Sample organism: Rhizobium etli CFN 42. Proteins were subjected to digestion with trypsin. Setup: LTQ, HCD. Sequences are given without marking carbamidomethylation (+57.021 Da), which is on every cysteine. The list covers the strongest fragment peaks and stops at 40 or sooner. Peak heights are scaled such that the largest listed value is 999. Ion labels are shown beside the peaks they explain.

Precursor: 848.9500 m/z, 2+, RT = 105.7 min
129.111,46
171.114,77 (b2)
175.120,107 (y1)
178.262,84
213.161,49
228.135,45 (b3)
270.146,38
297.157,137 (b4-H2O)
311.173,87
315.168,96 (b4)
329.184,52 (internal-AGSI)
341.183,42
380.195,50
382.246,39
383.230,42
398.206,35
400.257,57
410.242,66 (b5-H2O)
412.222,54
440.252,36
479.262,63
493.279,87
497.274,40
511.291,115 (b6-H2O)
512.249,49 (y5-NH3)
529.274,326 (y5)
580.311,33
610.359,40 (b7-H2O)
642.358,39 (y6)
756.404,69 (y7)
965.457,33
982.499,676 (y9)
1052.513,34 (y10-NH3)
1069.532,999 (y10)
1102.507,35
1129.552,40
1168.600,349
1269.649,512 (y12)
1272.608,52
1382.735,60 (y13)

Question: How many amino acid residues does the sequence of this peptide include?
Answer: 17 residues long.

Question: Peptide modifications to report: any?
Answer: None to report.

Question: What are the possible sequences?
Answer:
#1 VAGSITVSPENIPGAER | confident